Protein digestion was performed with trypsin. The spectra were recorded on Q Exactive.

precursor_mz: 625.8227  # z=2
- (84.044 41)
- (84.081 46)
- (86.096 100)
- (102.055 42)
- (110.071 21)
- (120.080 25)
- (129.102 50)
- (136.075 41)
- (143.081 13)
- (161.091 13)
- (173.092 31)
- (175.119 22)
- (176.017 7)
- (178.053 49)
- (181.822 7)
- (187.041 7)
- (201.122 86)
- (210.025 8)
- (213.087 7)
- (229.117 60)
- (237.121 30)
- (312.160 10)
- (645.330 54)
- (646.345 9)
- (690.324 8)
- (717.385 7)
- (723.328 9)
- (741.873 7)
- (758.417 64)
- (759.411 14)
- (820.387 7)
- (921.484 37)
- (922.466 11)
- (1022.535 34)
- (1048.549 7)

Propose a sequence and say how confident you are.
* VETYLNENLR - almost certain

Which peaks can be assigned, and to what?
86.096 = immonium L/I; 201.122 = a2; 758.417 = y6; 229.117 = b2; 645.330 = y5; 102.055 = immonium E; 84.044 = immonium E-H2O; 136.075 = immonium Y; 921.484 = y7; 1022.535 = y8; 175.119 = y1; 312.160 = b3-H2O

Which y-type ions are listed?
y1, y5, y6, y7 and y8.

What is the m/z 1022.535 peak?
The ion y8 accounts for m/z 1022.535: the last 8 residues (TYLNENLR), charge 1+.

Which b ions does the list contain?
b2.

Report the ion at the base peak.
At m/z 86.096: immonium L/I, corresponding to the immonium ion of leucine or isoleucine.